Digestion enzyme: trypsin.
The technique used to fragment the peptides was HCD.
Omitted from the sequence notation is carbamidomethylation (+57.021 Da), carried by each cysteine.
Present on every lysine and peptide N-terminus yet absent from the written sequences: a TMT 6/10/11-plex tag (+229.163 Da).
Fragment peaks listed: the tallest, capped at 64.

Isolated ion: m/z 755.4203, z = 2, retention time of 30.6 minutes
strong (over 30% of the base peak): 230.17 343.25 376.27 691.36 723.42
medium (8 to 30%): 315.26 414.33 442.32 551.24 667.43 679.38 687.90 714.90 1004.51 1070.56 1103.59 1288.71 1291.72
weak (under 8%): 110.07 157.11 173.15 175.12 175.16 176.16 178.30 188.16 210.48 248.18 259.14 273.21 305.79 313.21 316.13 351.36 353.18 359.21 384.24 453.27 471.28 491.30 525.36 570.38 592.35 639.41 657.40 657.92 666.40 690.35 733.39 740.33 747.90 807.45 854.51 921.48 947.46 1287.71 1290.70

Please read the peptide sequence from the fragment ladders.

Precursor record: m/z 755.4203 | charge 2+ | neutral mass 1508.826 Da.

y ladder, starting at 19.018 for water plus a proton, read from the C-terminus:
y1 376.27: +357.25 = K(+229.16)
y2 491.30: +115.03 = D
y3 592.35: +101.05 = T
y4 679.38: +87.03 = S
y5 807.45: +128.07 = Q
y6 921.48: +114.03 = N
MH+ - last y ion: 588.35 = an unassigned stretch

b ladder, read from the N-terminal end, beginning with a proton (1.007):
b1 343.25: +342.24 = L/I with the terminal +229.16
b2 442.32: +99.07 = V

Given the precursor mass, the b ion at 442.32 and the y ion at 921.48 break bonds that are 147.04 apart: M(+15.99)

Sequence matched: LVM(ox)NQSTDK (theoretical mass 1508.827 Da). Note that the steps do not separate L from I.

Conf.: 99%
Fragment assignments: 230.17: cleaved tag; 315.26: a1; 343.25: b1; 376.27: y1; 414.33: a2; 442.32: b2; 491.30: y2; 525.36: b3-64; 592.35: y3; 679.38: y4; 723.42: parent-64(2+); 807.45: y5; 921.48: y6; 1004.51: y7-64; 1070.56: b8-64; 1103.59: y8-64